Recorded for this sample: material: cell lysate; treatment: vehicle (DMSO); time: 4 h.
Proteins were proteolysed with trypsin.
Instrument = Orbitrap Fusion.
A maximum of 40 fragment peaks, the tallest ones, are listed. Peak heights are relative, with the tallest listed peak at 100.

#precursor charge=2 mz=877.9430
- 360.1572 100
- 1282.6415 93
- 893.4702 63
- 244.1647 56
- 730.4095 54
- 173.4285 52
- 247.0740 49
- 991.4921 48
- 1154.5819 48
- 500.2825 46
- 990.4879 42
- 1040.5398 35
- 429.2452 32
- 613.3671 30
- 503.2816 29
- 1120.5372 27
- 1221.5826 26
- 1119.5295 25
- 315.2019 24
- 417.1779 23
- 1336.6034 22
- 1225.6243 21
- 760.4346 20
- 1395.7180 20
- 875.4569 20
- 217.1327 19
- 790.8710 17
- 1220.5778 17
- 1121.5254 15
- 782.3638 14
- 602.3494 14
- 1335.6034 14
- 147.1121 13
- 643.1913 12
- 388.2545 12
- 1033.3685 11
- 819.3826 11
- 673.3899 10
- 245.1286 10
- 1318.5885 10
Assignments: 147.1121 is y1; 247.0740 is b2; 360.1572 is b3; 388.2545 is y3; 503.2816 is y4; 602.3494 is y5; 673.3899 is y6; 730.4095 is y7; 875.4569 is y8-H2O; 893.4702 is y8; 1040.5398 is y9; 1154.5819 is y10; 1225.6243 is y11; 1282.6415 is y12; 1395.7180 is y13
Rank 1: MDILGANFYGAVDQIK (99%)
Mass error: +0.3 ppm | Share of listed intensity explained: 48% | Observed mass: 1753.871 Da
Probable second peptide in the scan: ADDNDEANFGPFDTEDDFLANAPK/3 at m/z 876.71, with 244.1647 is y2; 315.2019 is y3; 429.2452 is y4; 500.2825 is y5; 613.3671 is y6; 760.4346 is y7; 990.4879 is y9; 1119.5295 is y10; 1220.5778 is y11; 1335.6034 is y12